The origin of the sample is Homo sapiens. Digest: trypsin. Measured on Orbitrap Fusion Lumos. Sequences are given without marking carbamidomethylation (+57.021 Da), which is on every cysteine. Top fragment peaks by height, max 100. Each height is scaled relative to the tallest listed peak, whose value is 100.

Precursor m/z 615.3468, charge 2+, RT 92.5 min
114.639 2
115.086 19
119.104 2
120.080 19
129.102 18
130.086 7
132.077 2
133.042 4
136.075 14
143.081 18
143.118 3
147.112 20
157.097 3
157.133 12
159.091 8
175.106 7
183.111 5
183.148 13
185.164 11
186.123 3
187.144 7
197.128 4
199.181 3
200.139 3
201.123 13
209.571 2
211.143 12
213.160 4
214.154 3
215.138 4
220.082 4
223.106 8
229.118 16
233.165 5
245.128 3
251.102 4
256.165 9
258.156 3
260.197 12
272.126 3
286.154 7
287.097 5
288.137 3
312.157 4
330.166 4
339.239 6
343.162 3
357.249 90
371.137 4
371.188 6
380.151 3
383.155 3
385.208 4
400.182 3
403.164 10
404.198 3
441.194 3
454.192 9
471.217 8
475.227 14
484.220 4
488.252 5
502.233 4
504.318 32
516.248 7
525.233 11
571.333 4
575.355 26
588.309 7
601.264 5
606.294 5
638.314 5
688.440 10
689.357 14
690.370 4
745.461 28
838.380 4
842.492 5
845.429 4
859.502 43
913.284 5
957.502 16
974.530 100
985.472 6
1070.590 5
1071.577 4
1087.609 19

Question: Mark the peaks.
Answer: 147.112: y1, 260.197: y2, 357.249: y3, 504.318: y4, 575.355: y5, 688.440: y6, 745.461: y7, 859.502: y8, 974.530: y9, 1087.609: y10, 143.081: b2, 256.165: b3, 371.188: b4, 129.102: y1-H2O, 130.086: y1-NH3, 339.239: y3-H2O, 957.502: y9-NH3, 1070.590: y10-NH3, 525.233: b6-NH3, 638.314: b7-NH3, 115.086: a2, 183.148: int PL-CO, 201.123: int ID-CO, 211.143: int PL, 229.118: int ID, 245.128: int FP, 287.097: int DNG, 343.162: int IDN, 400.182: int IDNG, 120.080: immonium F

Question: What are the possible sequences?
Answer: AAIDNGLAFPLK
Posterior probability: 99%

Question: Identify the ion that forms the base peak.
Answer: Ion: y9. m/z: 974.530. Corresponds to the last 9 residues (DNGLAFPLK), charge 1+.

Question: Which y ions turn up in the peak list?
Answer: y1, y2, y3, y4, y5, y6, y7, y8, y9 and y10.

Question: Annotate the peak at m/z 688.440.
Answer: The m/z 688.440 peak is y6, meaning the last 6 residues (LAFPLK), charge 1+.

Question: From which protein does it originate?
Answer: Phosphatidylinositol 4-kinase type 2-alpha (PI4K2A, Q9BTU6), residues 343 to 354.